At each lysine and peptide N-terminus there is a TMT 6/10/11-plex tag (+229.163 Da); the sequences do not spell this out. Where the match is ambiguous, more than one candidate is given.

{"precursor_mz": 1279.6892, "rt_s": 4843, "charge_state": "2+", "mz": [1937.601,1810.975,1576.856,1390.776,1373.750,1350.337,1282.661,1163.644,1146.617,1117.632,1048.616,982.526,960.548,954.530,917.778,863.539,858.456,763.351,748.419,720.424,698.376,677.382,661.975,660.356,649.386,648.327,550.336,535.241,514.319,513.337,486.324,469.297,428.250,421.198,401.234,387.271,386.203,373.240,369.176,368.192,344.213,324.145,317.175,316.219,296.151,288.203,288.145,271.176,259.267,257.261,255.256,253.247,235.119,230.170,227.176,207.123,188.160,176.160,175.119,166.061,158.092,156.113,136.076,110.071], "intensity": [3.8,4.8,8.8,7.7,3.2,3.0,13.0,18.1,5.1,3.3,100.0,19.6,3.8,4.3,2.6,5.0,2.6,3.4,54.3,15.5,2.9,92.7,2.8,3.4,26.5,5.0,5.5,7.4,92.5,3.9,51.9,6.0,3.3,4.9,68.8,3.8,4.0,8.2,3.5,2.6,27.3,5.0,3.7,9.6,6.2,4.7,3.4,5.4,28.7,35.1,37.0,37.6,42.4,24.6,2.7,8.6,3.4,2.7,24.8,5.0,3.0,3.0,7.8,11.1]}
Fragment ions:
- 175.119: y1 +R
- 288.203: y2 +I
- 387.271: y3 +V
- 550.336: y4 +Y
- 863.539: y7 +SLL
- 1048.616: y9 +AN
- 1163.644: y10 +N(+0.98)
- 1390.776: y12 +NI
- 1576.856: y13 +W
- 1810.975: y15 +PH
- 344.213: b1 +N
- 401.234: b2 +G
- 514.319: b3 +I
- 677.382: b4 +Y
- 748.419: b5 +A
- 982.526: b7 +PH
- 1282.661: b9 +WN
- 698.376: b10 2+ +I
- 158.092: y1-NH3
- 271.176: y2-NH3
- 960.548: y8-NH3
- 1146.617: y10-NH3
- 1373.750: y12-NH3
- 660.356: b4-NH3
- 316.219: a1
- 373.240: a2
- 486.324: a3
- 649.386: a4
- 720.424: a5
- 954.530: a7
- 207.123: internal-PH-CO
- 227.176: internal-LL
- 235.119: internal-PH
- 296.151: internal-HW-CO
- 324.145: internal-HW
- 386.203: internal-ANSL
- 421.198: internal-PHW
- 428.250: internal-NSLL
- 535.241: internal-PHWN
- 648.327: internal-PHWNI
- 763.351: internal-PHWNIN(+0.98)
- 110.071: imm. H
- 136.076: imm. Y
- 230.170: whole tag
Top hit: NGIYAPHWNIN(+0.98)ANSLLYVIR, 98%
Mods: deamidation on N11; Formula: C116[13C]4H181N30[15N]O31; Precursor error: -0.2 ppm; Backbone bonds with an ion: 15 of 19; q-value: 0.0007

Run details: Taxon: Lathyrus oleraceus subsp. oleraceus. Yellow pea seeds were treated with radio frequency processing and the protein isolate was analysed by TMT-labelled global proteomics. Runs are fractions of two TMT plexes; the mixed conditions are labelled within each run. Experimental condition: material: seed protein isolate. The sample was digested using trypsin. These spectra were measured on Q Exactive.